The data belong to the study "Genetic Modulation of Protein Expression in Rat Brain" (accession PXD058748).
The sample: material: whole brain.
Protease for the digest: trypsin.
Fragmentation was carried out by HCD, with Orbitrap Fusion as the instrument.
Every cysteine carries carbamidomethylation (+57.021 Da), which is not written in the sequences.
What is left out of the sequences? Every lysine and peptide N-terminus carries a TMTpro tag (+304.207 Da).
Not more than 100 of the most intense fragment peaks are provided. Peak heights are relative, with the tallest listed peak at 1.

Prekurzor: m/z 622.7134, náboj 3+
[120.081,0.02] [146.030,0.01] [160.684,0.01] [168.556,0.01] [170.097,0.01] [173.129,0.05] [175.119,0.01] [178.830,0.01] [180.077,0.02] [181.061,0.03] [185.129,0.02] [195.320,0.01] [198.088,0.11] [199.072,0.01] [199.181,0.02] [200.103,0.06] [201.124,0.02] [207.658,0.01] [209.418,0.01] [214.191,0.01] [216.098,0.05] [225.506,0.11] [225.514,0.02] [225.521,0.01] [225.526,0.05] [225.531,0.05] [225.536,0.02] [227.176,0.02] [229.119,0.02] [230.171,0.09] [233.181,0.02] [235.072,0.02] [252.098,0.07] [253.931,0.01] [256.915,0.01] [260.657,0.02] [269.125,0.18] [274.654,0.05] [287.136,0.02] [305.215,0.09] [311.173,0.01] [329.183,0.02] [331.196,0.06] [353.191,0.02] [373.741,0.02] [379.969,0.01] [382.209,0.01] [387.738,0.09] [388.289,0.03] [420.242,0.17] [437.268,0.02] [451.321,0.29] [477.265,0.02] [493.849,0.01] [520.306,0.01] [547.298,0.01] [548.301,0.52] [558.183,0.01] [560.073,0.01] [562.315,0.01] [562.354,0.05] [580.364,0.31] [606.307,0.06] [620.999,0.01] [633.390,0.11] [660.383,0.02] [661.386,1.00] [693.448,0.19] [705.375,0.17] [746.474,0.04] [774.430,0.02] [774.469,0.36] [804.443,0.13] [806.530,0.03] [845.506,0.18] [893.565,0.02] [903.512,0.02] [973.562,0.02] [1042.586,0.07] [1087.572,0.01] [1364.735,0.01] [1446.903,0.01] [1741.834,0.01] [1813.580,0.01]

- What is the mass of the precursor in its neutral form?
  Neutral mass: 1865.118 Da; formula: (m/z − 1.00728) × 3.

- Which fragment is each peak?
  451.321 y1; 580.364 y2; 693.448 y3; 806.530 y4; 893.565 y5; 420.242 b1; 548.301 b2; 661.386 b3; 774.469 b4; 845.506 b5; 973.562 b6; 562.354 y2-18; 1042.586 b7-18; 520.306 a2; 633.390 a3; 746.474 a4; 173.129 int SL-28; 185.129 int IA; 198.088 int QS-18; 199.181 int LI-28; 200.103 int AQ; 201.124 int SL; 216.098 int QS; 227.176 int LI; 269.125 int AQS-18; 287.136 int AQS; 311.173 int QSL-18; 329.183 int QSL; 305.215 tag ion

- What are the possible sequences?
  DQLIAQSLLEK
Confidence: secure, 99%

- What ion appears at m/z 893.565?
  The peak at m/z 893.565 is y5: the last 5 residues (SLLEK), charge 1+.

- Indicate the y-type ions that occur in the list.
  y1, y2, y3, y4 and y5.

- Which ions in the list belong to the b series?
  b1, b2, b3, b4, b5 and b6.

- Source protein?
  Rho/Rac guanine nucleotide exchange factor 18 (Arhgef18, A0A8I5ZLL3), residues 858 to 868; it is shared, with other genes numbering 1.